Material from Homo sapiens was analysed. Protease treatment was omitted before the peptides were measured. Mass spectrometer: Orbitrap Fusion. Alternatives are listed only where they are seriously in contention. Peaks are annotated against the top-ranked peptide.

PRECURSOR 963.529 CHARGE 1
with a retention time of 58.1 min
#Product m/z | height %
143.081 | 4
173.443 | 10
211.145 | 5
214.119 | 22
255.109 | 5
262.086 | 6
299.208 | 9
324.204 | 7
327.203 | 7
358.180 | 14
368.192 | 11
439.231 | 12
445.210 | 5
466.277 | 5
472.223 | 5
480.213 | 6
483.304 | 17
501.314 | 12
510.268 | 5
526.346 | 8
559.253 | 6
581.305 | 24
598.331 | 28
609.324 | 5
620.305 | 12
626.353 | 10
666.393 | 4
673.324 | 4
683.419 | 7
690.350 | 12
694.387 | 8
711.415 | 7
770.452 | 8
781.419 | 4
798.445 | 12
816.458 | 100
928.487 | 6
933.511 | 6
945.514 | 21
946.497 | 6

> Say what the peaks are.
- b2, 143.081
- b3, 214.119
- a4, 299.208
- b4, 327.203
- b5-NH3, 466.277
- b5, 483.304
- b6-NH3, 581.305
- b6, 598.331
- y5-NH3, 620.305
- a7, 683.419
- b7-NH3, 694.387
- b7, 711.415
- a8, 770.452
- b8-NH3, 781.419
- b8, 798.445
- prec-H2O, 945.514
- prec-NH3, 946.497

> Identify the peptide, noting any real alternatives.
AAALRDLSF
ID confidence: 0.99

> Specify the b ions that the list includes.
b2, b3, b4, b5, b6, b7 and b8.

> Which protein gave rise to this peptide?
Prolyl 3-hydroxylase 1 (P3H1, Q32P28), residues 101 to 109.